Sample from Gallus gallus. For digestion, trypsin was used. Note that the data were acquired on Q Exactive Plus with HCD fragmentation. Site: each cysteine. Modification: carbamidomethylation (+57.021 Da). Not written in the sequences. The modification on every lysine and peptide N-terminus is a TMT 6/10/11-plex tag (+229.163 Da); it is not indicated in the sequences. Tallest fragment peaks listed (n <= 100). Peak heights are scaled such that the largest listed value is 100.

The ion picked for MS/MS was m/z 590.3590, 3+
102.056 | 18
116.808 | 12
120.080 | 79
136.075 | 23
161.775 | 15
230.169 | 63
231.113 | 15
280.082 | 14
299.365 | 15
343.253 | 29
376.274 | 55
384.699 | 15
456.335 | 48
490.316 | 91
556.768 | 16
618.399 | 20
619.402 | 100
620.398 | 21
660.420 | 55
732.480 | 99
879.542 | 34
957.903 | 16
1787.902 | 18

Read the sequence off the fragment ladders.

At charge 3+, a precursor m/z of 590.3590 gives a neutral mass of 1768.055 Da.

y ions in order from the C-terminus, measured from water plus a proton (19.018):
y1 376.274: +357.256 = K(+229.16)
y2 490.316: +114.042 = N
y4 660.420: +170.104 = a gap consistent with A + V, or G + L/I
Beyond the last y ion, up to the whole peptide (MH+): 1108.64 = a stretch of undetermined residues

b series from the N-terminal end, starting value H+ (1.007):
b1 343.253: +342.246 = L/I with the terminal +229.16
b2 456.335: +113.082 = L/I
b3 619.402: +163.067 = Y
b4 732.480: +113.078 = L/I
b5 879.542: +147.062 = F

Between the cleavages of b 879.542 and y 660.420, by the precursor mass: 230.11 = a gap consistent with E + T, or M + V

What the steps support is LLYLF[gap 230.11][gap 170.104]NK; they leave the rest open. Leu and Ile weigh the same, so both are written L.

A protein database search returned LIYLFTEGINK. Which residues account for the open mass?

230.11: TE, 230.090 by calculation
170.104: GI, 170.106 by calculation
Whole peptide: calculated 1768.054 Da, measured 1768.055.

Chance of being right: 0.99
Identified fragments: 619.402 is b3, 732.480 is b4, 490.316 is y2, 120.080 is Imm-F, 230.169 is cleaved tag, 660.420 is y4, 376.274 is y1, 456.335 is b2, 879.542 is b5, 343.253 is b1, 136.075 is Imm-Y, 102.056 is Imm-E